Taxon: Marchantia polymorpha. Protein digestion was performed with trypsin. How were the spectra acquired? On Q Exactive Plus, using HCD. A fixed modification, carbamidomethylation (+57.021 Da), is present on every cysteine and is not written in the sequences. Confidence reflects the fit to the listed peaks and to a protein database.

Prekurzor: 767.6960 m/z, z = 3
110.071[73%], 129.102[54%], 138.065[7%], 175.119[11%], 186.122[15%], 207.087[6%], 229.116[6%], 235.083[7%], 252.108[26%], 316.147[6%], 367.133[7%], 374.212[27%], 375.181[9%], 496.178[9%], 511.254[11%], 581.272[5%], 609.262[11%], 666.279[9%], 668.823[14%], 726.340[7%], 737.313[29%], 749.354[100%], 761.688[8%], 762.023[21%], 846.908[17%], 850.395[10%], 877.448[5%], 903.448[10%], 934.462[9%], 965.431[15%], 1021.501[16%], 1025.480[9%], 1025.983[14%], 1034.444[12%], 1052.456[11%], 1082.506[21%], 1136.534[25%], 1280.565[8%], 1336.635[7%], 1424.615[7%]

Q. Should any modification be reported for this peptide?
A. The answer is no.

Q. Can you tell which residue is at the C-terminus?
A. Arginine (R).

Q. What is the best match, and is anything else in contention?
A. HNDELGALDSIDSGKPYDQAR
Est. probability: 0.99

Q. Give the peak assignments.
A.
110.071 H immonium
175.119 y1
186.122 internal GK
229.116 internal LD
235.083 b2-NH3
252.108 b2
316.147 internal LDS
367.133 b3
374.212 y3
375.181 y6++
496.178 b4
511.254 y9++
609.262 b5
666.279 b6
668.823 y12++
726.340 y13++
737.313 b7
749.354 y6
761.688 precursor-H2O+++
762.023 precursor-NH3+++
846.908 y16++
850.395 b8
877.448 y7
903.448 y17++
934.462 y8
965.431 b9
1021.501 y9
1025.480 y19++
1025.983 y19++ M+1
1034.444 b10-H2O
1052.456 b10
1082.506 y20++
1136.534 y10
1280.565 b12
1336.635 y12
1424.615 b14

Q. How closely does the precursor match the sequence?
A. The theoretical value, m/z 767.6962, yields a relative error of -0.3 ppm.

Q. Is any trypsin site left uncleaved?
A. No missed cleavages.